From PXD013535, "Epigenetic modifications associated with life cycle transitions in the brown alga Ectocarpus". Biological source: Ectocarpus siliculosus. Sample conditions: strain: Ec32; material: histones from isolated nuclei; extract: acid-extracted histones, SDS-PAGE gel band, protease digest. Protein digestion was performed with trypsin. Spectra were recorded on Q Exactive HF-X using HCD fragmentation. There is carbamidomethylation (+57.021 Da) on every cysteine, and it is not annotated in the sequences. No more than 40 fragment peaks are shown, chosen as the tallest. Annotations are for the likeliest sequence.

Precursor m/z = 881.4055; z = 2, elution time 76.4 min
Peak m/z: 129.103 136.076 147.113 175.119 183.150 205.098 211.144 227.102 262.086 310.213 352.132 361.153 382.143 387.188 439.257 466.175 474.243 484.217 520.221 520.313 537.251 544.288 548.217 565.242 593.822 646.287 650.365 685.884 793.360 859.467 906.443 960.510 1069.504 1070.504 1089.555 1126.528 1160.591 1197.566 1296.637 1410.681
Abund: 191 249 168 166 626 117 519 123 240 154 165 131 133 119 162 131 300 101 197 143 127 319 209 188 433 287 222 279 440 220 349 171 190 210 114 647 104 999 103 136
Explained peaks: 136.076 -> imm. Y, 175.119 -> y1, 205.098 -> b2, 262.086 -> internal M(ox)N, 352.132 -> b3, 361.153 -> internal M(ox)NV, 466.175 -> b4, 474.243 -> y5, 537.251 -> a5, 548.217 -> b5-NH3, 565.242 -> b5, 646.287 -> y7, 793.360 -> y8, 906.443 -> y9, 1069.504 -> y10, 1070.504 -> y10 iso1, 1126.528 -> y11, 1197.566 -> y12, 1296.637 -> y13, 1410.681 -> y14
Call: GFM(ox)NVAGYIFGDNAGGR (99%)
Modifications: oxidation on M3; Precursor mass error: +1.4 ppm; Explained intensity: 54%; Cleavages seen: 11 of 16; Protein match: SOUL heme-binding protein (Esi_0003_0023, D7FVU1); Precursor neutral mass: 1760.796 Da; Order not fixed by the main ion series: G1-F2, G11-D12, N13-G16